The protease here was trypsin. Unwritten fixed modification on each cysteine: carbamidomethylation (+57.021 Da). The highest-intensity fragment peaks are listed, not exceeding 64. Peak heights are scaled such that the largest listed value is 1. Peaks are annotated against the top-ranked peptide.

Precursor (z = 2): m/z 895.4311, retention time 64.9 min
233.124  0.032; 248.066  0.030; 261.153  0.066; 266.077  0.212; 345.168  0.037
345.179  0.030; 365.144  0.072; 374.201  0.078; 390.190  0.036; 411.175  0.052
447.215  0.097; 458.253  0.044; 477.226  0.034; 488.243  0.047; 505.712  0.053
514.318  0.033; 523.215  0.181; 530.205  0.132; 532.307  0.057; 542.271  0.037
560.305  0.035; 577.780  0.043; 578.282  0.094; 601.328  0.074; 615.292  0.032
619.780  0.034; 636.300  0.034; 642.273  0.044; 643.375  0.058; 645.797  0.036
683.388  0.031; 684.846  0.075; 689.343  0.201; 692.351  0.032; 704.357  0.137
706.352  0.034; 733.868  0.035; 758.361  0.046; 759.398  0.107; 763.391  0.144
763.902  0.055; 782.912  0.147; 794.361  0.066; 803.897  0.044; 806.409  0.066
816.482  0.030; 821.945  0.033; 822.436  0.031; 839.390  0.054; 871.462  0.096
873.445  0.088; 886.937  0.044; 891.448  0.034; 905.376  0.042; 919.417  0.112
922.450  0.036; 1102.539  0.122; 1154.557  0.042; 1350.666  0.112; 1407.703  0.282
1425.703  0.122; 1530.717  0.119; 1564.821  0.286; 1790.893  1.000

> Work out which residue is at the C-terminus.
That is cysteine (C).

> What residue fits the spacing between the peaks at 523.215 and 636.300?
Here the gap is 113.085, a match for leucine or isoleucine (L/I) with its residue mass of 113.084.

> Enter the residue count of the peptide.
16 residues in total.

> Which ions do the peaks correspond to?
y(2)-18 (248.07); y(2) (266.08); y(3) (365.14); internal-LHC (411.18); y(5) (523.22); b(10)^2 (577.78); y(6) (636.30); b(12)^2 (684.85); b(13)-18^2 (704.36); b(6) (758.36); y(14)-18^2 (794.36); b(15)^2 (806.41); b(7) (871.46); y(9) (919.42); b(10) (1154.56); b(12)-18 (1350.67); b(13)-18 (1407.70); b(13) (1425.70)

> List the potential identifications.
ALYLHCLPADITGVSC (99%)

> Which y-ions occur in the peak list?
y2, y3, y5, y6 and y9.